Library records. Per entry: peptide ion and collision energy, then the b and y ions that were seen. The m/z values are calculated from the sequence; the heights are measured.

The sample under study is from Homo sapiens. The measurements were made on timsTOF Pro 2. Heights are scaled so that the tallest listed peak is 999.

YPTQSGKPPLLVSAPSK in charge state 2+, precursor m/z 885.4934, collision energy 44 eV
261.123 688 b2
331.198 590 y3
402.235 901 y4
489.267 761 y5
490.230 917 b4
577.262 573 b5
588.335 336 y6
762.378 999 b7
859.431 934 b8
911.556 393 y9
1008.609 532 y10
1193.725 843 y12
1368.752 590 b13
1439.789 549 b14

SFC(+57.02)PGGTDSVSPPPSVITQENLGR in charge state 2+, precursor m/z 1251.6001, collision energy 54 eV
395.138 455 b3
459.267 613 y4
549.213 172 b5
606.234 503 b6
707.282 627 b7
817.416 999 y7
822.309 207 b8
930.500 523 y8
1008.409 296 b10
1095.441 310 b11
1213.654 365 y11
1289.547 792 b13
1310.706 400 y12
1407.759 358 y13
1494.791 703 y14
1680.891 152 y16

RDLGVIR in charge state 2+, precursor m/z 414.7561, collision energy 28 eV
444.293 690 y4
541.309 999 b5
557.377 474 y5
654.393 841 b6
672.404 489 y6

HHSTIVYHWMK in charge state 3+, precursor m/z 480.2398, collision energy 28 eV
382.681 879 y5(2+)
463.205 695 b4
464.233 993 y3
539.281 568 y8(2+)
576.289 999 b5
601.292 574 y4
675.357 230 b6
764.355 735 y5
838.421 190 b7
863.423 586 y6
975.480 115 b8

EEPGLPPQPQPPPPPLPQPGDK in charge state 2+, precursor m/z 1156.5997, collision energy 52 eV
416.214 999 y4
526.251 930 b5
623.304 692 b6
641.325 768 y6
848.415 699 b8
1045.568 653 y10
1170.579 484 b11
1239.673 423 y12

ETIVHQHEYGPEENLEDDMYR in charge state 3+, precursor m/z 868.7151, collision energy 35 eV
338.182 756 y2
443.250 402 b4
469.223 656 y3
487.738 687 b8(2+)
528.227 602 y8(2+)
569.270 714 b9(2+)
580.309 259 b5
597.781 788 b10(2+)
699.277 634 y5
705.796 439 y11(2+)
708.367 296 b6
710.828 259 b12(2+)
734.306 629 y12(2+)
775.350 486 b13(2+)
815.838 999 y13(2+)
828.319 238 y6
845.426 719 b7
888.913 687 b15(2+)
941.403 565 y7
953.434 402 b16(2+)
1055.446 407 y8
1081.448 613 y17(2+)
1130.982 201 y18(2+)
1137.532 576 b9
1184.489 581 y9
1215.513 671 b20(2+)
1467.606 365 y12

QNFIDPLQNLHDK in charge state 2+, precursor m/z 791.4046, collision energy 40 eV
243.109 584 b2
390.177 999 b3
399.199 491 y3
503.261 195 b4
512.283 686 y4
618.288 863 b5
626.326 567 y5
754.384 626 y6
828.425 381 b7
867.468 626 y7
964.521 889 y8
1070.526 652 b9
1079.548 584 y9
1192.632 457 y10
1453.743 178 y12

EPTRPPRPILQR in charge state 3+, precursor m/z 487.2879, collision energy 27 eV
303.178 653 y2
313.703 572 y5(2+)
416.262 149 y3
440.280 389 y7(2+)
488.806 811 y8(2+)
522.801 465 b9(2+)
529.346 376 y4
617.381 278 y10(2+)
626.398 999 y5
643.372 551 b11(2+)
834.458 350 b7

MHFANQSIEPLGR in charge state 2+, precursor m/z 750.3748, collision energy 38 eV
269.107 639 b2
416.175 999 b3
442.277 450 y4
487.212 378 b4
571.320 270 y5
601.255 396 b5
684.404 387 y6
729.314 513 b6
771.436 599 y7
816.346 454 b7
899.495 347 y8
929.430 230 b8
1013.537 274 y9
1058.472 419 b9
1084.575 301 y10
1231.643 356 y11

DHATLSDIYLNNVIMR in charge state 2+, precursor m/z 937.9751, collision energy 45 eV
253.093 999 b2
306.159 389 y2
324.130 416 b3
419.243 502 y3
425.178 508 b4
538.262 524 b5
632.355 76 y5
740.321 632 b7
746.398 270 y6
853.405 772 b8
859.482 464 y7
1022.545 221 y8
1135.629 221 y9
1250.656 227 y10
1337.688 200 y11

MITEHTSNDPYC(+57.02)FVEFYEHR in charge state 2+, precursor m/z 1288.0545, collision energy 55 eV
346.180 999 b3
751.352 595 y5
800.361 760 b7
880.395 392 y6
914.404 521 b8
979.463 159 y7
1029.431 570 b9
1289.547 411 b11

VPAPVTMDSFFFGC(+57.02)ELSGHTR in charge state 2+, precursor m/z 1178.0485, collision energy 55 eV
470.247 733 y4
557.279 999 y5
670.363 651 y6
959.436 238 y8
1016.458 678 y9
1163.526 623 y10

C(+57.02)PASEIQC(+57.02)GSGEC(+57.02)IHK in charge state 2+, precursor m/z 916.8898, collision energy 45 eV
284.172 999 y2
416.160 450 b4
545.202 778 b5
786.345 69 b7
887.404 648 y8
946.376 709 b8
1175.493 686 y10

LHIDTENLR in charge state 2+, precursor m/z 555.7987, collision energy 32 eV
251.150 797 b2
364.234 404 b3
402.246 563 y3
479.261 315 b4
531.289 223 y4
632.336 716 y5
747.363 595 y6
823.394 305 b7
860.447 999 y7
997.506 280 y8